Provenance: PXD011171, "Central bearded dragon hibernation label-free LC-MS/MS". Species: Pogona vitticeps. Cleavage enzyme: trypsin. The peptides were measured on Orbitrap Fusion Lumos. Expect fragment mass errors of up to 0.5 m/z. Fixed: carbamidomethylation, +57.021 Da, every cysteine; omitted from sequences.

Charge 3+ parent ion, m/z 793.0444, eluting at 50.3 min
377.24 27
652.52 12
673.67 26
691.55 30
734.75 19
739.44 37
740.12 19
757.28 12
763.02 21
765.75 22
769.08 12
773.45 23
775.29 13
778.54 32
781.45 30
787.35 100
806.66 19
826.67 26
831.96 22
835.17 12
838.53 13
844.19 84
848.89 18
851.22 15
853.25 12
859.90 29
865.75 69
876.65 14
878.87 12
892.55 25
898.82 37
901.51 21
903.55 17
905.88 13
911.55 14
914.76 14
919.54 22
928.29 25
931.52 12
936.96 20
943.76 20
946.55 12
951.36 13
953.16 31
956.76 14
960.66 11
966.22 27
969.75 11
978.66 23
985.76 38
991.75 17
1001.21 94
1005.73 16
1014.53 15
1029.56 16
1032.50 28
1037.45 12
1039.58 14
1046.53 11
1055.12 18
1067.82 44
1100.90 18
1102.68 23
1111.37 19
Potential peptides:
1) SRGFGFITYCRPEDAKDAMR: 99%
Theoretical neutral mass: 2376.1103 Da
Error: +0.4 ppm
Intensity explained: 33%
From protein: Cold-inducible RNA-binding protein-like (LOC110081132, A0A6J0U042)
Species: Pogona vitticeps
Annotated peaks: 787.35 -> p-H2O+++; 1001.21 -> b17++; 844.19 -> b14++; 1067.82 -> y18++; 691.55 -> y6; 1032.50 -> y9; 377.24 -> y3; 673.67 -> b11++; 943.76 -> b16++; 936.96 -> y15++; 1029.56 -> b9; 1014.53 -> y9-H2O; 652.52 -> b6